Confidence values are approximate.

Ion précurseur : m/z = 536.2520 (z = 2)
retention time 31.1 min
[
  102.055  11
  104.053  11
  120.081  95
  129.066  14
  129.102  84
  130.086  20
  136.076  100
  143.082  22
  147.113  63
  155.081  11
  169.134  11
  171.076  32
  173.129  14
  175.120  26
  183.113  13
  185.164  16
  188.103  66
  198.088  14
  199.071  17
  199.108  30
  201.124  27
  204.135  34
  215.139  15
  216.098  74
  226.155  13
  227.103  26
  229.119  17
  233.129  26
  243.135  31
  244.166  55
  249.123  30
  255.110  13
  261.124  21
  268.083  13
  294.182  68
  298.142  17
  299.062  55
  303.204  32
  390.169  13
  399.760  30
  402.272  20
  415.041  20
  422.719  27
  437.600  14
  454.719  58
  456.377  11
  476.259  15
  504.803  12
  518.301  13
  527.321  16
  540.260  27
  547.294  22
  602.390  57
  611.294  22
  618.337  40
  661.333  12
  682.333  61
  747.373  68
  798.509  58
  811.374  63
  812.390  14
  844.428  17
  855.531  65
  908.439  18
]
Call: YPEAAFM(ox)AR - very high
PTMs: oxidation on M7
Chemical formula: C48H70N12O14S
Monoisotopic mass: 1070.4855 Da
Precursor error: +3.7 ppm
Intensity explained: 33%
Backbone bonds with an ion: 6 of 8
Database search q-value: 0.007
Precursor neutral mass: 1070.489 Da
Residues whose order the peaks leave open: F6-A8
Annotation:
[
  102.055  11 <immonium E>
  104.053  11 <immonium M>
  120.081  95 <immonium F>
  129.066  14 <n/a>
  129.102  84 <n/a>
  130.086  20 <n/a>
  136.076  100 <immonium Y>
  143.082  22 <n/a>
  147.113  63 <n/a>
  155.081  11 <n/a>
  169.134  11 <n/a>
  171.076  32 <n/a>
  173.129  14 <n/a>
  175.120  26 <y(1)>
  183.113  13 <n/a>
  185.164  16 <n/a>
  188.103  66 <n/a>
  198.088  14 <n/a>
  199.071  17 <n/a>
  199.108  30 <n/a>
  201.124  27 <n/a>
  204.135  34 <n/a>
  215.139  15 <n/a>
  216.098  74 <n/a>
  226.155  13 <n/a>
  227.103  26 <n/a>
  229.119  17 <n/a>
  233.129  26 <a(2)>
  243.135  31 <n/a>
  244.166  55 <n/a>
  249.123  30 <n/a>
  255.110  13 <n/a>
  261.124  21 <b(2)>
  268.083  13 <n/a>
  294.182  68 <n/a>
  298.142  17 <PEA internal>
  299.062  55 <n/a>
  303.204  32 <n/a>
  390.169  13 <b(3)>
  399.760  30 <n/a>
  402.272  20 <n/a>
  415.041  20 <n/a>
  422.719  27 <y(8)-CH4SO^2+>
  437.600  14 <n/a>
  454.719  58 <y(8)^2+>
  456.377  11 <n/a>
  476.259  15 <y(4)-CH4SO>
  504.803  12 <n/a>
  518.301  13 <n/a>
  527.321  16 <n/a>
  540.260  27 <y(4)>
  547.294  22 <n/a>
  602.390  57 <n/a>
  611.294  22 <y(5)>
  618.337  40 <y(6)-CH4SO>
  661.333  12 <n/a>
  682.333  61 <y(6)>
  747.373  68 <n/a>
  798.509  58 <n/a>
  811.374  63 <y(7)>
  812.390  14 <n/a>
  844.428  17 <y(8)-CH4SO>
  855.531  65 <n/a>
  908.439  18 <y(8)>
]

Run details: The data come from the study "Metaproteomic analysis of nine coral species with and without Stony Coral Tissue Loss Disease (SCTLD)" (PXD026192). Sample conditions: organism: Pseudodiploria strigosa; material: coral nubbin (tissue with skeleton). Cleaved with trypsin. Source instrument: Orbitrap Fusion Lumos.